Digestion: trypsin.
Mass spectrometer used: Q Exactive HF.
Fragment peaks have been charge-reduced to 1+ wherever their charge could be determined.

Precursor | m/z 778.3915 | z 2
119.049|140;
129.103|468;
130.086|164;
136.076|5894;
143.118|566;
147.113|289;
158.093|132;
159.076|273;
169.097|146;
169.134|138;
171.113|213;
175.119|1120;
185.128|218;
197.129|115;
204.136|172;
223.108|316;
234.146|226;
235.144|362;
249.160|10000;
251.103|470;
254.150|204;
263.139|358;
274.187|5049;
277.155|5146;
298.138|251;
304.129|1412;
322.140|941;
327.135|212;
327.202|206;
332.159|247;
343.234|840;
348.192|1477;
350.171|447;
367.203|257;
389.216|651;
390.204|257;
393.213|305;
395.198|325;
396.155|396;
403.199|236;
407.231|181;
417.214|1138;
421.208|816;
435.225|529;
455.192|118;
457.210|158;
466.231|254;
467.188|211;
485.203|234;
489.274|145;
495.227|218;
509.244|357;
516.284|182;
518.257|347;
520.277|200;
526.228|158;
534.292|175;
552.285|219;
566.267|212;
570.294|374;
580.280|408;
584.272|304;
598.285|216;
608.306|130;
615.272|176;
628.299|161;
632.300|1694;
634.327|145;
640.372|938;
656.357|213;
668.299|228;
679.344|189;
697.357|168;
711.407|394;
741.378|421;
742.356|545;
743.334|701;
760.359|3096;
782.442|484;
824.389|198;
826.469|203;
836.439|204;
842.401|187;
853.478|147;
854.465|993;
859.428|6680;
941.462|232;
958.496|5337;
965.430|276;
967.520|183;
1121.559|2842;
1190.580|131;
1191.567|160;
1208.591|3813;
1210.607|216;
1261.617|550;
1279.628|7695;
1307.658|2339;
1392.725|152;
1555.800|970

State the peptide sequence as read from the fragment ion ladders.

For the precursor at m/z 778.3915 in charge state 2+, the neutral mass is 1554.768 Da.

y ladder from the C-terminus, baseline water + proton = 19.018:
y1 175.119: +156.101 = R
y2 274.187: +99.068 = V
y3 389.216: +115.029 = D
y4 518.257: +129.041 = E
y5 632.300: +114.043 = N
y6 760.359: +128.059 = Q
y7 859.428: +99.069 = V
y8 958.496: +99.068 = V
y9 1121.559: +163.063 = Y
y10 1208.591: +87.032 = S
y11 1279.628: +71.037 = A
y12 1392.725: +113.097 = L/I
Delta (MH+ - last y): 163.05 = Y

Stepping through the b ions from the N-terminus, beginning from a proton (1.007):
b2 277.155: +276.148 = maybe L/I + Y; order not shown
b3 348.192: +71.037 = A
b4 435.225: +87.033 = S
b5 598.285: +163.060 = Y
b6 697.357: +99.072 = V

For the matched peptide, YIASYVVQNEDVR, the calculated mass is 1554.768 Da. The mass differences alone cannot distinguish L from I.

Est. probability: 0.99
Peak identities: y1 +R = 175.119, y2 +V = 274.187, y3 +D = 389.216, y4 +E = 518.257, y5 +N = 632.300, y6 +Q = 760.359, y7 +V = 859.428, y8 +V = 958.496, y9 +Y = 1121.559, y10 +S = 1208.591, y11 +A = 1279.628, y12 +I = 1392.725, b2 +YI = 277.155, b3 +A = 348.192, b4 +S = 435.225, b5 +Y = 598.285, b6 +V = 697.357, y1-NH3 = 158.093, y5-NH3 = 615.272, y6-NH3 = 743.334, y7-NH3 = 842.401, y7-H2O++ = 421.208, y8-NH3 = 941.462, y10-H2O = 1190.580, y10-NH3 = 1191.567, y11-H2O = 1261.617, b4-H2O = 417.214, b5-H2O = 580.280, b6-H2O = 679.344, a2 = 249.160, a4 = 407.231, a5 = 570.294, internal AS = 159.076, internal IA = 185.128, internal SY-CO = 223.108, internal YV-CO = 235.144, internal SY = 251.103, internal YV = 263.139, internal ASY-H2O = 304.129, internal ASY = 322.140, internal VVQ = 327.202, internal SYV-H2O = 332.159, internal SYV = 350.171, Y immonium = 136.076